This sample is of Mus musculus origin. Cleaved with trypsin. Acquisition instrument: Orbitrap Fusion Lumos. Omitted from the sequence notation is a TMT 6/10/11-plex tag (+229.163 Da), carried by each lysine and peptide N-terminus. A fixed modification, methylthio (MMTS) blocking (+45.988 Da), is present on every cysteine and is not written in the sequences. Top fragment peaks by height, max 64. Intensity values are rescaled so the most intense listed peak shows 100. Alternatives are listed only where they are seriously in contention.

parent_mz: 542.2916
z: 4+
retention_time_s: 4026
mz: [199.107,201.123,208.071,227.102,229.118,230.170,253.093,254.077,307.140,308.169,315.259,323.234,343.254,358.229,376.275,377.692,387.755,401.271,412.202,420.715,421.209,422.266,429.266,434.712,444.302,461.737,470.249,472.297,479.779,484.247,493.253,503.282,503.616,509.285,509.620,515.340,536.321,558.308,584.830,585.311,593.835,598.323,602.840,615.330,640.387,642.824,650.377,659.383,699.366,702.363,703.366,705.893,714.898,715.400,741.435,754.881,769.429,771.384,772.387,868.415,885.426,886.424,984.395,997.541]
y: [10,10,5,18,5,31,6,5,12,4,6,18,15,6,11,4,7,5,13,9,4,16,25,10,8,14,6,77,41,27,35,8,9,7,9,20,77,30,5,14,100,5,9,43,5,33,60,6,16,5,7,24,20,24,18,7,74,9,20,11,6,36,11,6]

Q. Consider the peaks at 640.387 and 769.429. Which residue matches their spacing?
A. Spacing 129.042 -> glutamate (E), residue mass 129.043.

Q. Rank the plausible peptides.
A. LEAPELDLDS[Phospho]ELRK - 0.99

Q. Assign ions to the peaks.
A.
593.835: y8-H3PO4++
472.297: b2
536.321: y7-H3PO4++
769.429: b5
650.377: y9-H3PO4++
479.779: y6-H3PO4++
642.824: y8++
230.170: intact tag
715.400: y10-H3PO4++ isotope
714.898: y10-H3PO4++
515.340: a3
227.102: int PE
323.234: y3++
741.435: a5
422.266: y5-H3PO4++
699.366: y9++
343.254: b1
585.311: y7++
376.275: y1
199.107: int PE-CO
201.123: int LD-CO
444.302: a2
387.755: y4++
754.881: y10-H2O++
997.541: b7
315.259: a1
229.118: int LD
640.387: b4

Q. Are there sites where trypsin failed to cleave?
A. Missed cleavage count: 1; located after R13.

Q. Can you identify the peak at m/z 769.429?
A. The peak at m/z 769.429 is the ion b5, which here means the first 5 residues (LEAPE), charge 1+.